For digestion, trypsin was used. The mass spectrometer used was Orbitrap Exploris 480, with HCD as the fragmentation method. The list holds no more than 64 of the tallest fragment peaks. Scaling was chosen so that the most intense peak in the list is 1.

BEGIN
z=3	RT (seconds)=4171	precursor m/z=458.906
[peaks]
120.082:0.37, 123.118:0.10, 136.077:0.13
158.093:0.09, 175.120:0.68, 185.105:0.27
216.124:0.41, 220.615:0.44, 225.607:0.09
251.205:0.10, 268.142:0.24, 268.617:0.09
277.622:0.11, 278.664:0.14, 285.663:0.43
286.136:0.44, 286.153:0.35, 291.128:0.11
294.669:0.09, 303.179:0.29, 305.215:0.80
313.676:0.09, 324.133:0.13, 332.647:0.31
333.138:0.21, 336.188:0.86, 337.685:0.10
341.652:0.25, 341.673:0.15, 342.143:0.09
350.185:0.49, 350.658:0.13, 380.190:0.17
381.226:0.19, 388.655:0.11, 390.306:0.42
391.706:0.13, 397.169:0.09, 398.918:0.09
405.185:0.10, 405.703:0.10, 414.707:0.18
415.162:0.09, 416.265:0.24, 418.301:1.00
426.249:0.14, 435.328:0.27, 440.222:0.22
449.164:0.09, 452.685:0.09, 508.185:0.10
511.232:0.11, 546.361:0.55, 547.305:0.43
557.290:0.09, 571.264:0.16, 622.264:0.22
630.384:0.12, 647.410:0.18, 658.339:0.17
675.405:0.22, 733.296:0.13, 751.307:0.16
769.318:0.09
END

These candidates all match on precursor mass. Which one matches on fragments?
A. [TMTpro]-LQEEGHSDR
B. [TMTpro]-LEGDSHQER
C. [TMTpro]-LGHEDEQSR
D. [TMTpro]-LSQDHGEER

It's A: [TMTpro]-LQEEGHSDR.

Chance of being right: 95%
Peaks accounted for:
y(1)	175.120
y(5)	571.264
y(5)++	286.136
y(6)++	350.658
b(1)	418.301
b(2)	546.361
b(3)	675.405
y(1)-NH3	158.093
y(5)-NH3++	277.622
y(6)-H2O++	341.652
y(6)-NH3++	342.143
a(1)	390.306
a(3)	647.410
int. EGH	324.133
cleaved tag	305.215